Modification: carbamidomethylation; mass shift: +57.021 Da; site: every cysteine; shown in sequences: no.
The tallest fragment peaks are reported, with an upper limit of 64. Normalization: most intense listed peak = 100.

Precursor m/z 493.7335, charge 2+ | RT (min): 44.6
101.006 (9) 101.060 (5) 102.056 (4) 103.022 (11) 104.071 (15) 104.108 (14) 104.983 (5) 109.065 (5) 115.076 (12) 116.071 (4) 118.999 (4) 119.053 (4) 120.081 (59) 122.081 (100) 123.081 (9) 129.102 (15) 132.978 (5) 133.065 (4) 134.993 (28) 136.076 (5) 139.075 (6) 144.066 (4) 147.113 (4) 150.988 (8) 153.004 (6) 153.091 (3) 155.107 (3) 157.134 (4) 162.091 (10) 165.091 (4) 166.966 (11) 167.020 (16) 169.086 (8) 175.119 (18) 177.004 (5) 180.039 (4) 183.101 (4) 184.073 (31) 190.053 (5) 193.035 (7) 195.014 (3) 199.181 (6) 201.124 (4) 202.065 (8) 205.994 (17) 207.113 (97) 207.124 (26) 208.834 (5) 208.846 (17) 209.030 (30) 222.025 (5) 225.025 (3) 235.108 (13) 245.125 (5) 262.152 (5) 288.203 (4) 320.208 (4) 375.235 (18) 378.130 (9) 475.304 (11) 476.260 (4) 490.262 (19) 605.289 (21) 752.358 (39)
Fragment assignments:
120.081	imm(F)
175.119	y1
207.113	a2
235.108	b2
245.125	y2-NH3
262.152	y2
375.235	y3
378.130	internal FDD
490.262	y4
605.289	y5
752.358	y6
Sequences that fit:
1. SFFDDISR (prob. 99%)
Modified residues: none | Error: +2.0 ppm | Intensity explained: 36% | Stretches of unproven order: S1-F2

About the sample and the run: Material from Macrostomum lignano was analysed. Peptides were produced with trypsin as the protease. Recorded with HCD fragmentation (instrument: Q Exactive).